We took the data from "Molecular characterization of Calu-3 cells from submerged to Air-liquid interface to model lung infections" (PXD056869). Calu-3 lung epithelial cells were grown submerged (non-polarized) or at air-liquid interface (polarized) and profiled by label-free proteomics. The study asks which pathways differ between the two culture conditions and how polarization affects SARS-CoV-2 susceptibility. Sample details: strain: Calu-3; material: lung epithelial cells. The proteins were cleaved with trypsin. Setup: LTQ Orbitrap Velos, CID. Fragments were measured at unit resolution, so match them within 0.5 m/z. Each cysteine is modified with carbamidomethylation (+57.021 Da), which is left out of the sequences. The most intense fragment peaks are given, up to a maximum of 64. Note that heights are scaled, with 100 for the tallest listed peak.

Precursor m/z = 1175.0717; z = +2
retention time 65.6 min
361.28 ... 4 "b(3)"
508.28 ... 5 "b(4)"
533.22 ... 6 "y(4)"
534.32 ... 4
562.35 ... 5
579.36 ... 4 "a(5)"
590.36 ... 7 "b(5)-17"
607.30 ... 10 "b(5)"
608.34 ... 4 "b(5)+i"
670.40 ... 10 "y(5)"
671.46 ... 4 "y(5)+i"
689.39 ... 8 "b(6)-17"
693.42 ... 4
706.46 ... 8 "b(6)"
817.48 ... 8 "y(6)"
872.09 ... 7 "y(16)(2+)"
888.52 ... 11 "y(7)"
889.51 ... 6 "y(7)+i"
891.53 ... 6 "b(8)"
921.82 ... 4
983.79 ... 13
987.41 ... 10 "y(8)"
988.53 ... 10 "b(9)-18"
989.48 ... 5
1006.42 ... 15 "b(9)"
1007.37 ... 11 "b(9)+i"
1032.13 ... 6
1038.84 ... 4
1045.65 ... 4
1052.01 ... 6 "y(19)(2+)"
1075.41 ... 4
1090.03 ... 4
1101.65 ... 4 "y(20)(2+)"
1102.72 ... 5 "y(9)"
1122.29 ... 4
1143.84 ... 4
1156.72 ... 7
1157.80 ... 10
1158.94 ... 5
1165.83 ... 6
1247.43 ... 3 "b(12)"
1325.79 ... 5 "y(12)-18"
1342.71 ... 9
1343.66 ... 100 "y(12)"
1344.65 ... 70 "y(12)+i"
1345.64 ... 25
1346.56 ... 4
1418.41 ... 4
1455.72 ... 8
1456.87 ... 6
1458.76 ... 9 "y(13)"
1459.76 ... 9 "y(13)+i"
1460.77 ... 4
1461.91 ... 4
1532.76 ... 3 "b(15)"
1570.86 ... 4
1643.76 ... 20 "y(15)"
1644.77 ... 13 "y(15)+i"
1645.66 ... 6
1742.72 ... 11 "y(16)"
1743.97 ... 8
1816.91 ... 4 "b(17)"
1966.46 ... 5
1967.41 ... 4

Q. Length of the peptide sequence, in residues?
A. 21 residues long.

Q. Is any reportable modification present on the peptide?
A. No, there is none to report.

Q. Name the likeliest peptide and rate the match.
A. FVNFVVGQDPGSDVAFHFNPR
Conf.: very likely

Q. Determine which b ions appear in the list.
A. b3, b4, b5, b6, b8, b9, b12, b15 and b17.

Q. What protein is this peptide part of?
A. Galectin-4 (LGALS4, P56470), residues 47 to 67.